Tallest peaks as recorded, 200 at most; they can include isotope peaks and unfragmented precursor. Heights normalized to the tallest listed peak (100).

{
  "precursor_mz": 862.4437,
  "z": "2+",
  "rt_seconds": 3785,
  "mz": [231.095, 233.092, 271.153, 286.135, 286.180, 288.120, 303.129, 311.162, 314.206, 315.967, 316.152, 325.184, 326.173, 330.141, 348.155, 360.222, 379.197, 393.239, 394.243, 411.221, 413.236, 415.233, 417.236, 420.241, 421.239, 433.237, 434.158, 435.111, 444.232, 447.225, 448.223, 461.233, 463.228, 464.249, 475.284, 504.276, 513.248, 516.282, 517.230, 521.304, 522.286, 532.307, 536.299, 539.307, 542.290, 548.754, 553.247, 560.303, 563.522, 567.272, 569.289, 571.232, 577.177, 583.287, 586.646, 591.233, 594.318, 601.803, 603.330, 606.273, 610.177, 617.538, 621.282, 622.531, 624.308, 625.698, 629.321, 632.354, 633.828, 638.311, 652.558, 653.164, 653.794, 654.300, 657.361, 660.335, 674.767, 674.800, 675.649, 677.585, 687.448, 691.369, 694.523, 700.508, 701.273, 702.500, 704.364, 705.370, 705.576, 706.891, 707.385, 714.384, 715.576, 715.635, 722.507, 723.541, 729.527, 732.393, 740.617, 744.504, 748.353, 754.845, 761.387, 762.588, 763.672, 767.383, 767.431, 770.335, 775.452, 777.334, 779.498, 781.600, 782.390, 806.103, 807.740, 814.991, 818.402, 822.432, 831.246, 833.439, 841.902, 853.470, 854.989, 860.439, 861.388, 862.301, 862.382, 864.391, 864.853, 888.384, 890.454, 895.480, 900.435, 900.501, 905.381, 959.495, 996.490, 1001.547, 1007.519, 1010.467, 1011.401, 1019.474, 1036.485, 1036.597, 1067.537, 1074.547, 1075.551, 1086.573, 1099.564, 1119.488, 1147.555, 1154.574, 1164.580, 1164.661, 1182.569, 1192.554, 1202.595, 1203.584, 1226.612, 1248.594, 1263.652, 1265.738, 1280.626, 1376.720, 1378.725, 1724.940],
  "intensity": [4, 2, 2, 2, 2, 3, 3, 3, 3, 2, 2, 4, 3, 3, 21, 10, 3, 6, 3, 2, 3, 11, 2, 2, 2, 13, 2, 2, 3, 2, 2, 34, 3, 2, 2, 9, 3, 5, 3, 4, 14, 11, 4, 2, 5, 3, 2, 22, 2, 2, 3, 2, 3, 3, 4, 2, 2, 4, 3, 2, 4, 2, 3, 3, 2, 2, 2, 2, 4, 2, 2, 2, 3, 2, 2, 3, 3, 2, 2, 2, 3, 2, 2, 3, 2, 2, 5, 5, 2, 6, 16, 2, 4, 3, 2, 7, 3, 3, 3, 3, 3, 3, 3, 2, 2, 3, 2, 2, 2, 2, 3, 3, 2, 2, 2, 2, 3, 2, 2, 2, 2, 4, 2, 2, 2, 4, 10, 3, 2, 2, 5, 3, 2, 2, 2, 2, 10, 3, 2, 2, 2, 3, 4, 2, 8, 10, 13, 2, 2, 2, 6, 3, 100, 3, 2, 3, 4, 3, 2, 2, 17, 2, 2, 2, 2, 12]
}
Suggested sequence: EAFIVPAYTEQSQIK - highly likely, 90%
Elemental formula: C79H122N18O25
Precursor mass error: -5.8 ppm
Backbone bonds with an ion: 8 of 14
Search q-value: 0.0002
Protein's organism: Bos taurus
Precursor neutral mass: 1722.873 Da
Order not fixed by the main ion series: E1-F3, E10-Q11, S12-K15
Fragment ions:
b3-H2O	330.141
b3	348.155
b4	461.233
y4	475.284
a5	532.307
b5-H2O	542.290
b5	560.303
b6	657.361
y6-H2O	714.384
y6	732.393
y7	833.439
y8	996.490
y9	1067.537
y10-NH3	1147.555
y10	1164.580
y11	1263.652
y12	1376.720

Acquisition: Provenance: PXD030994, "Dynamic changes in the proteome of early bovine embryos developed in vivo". The sample material stems from Bos taurus. Embryo pools lysed, reduced, alkylated and Trypsin/LysC digested with PreOmics iST kit; one embryo-equivalent (~300 ng) on Aurora C18 nanoLC column, 120 min gradient, timsTOF Pro DDA-PASEF; spectral counting quantification. Conditions of this sample: strain: Holstein (donor dams); material: pooled embryos; setting: developed in vivo; time: 8-12 cell stage. The peptides come from proteins digested with trypsin. Instrument = timsTOF Pro.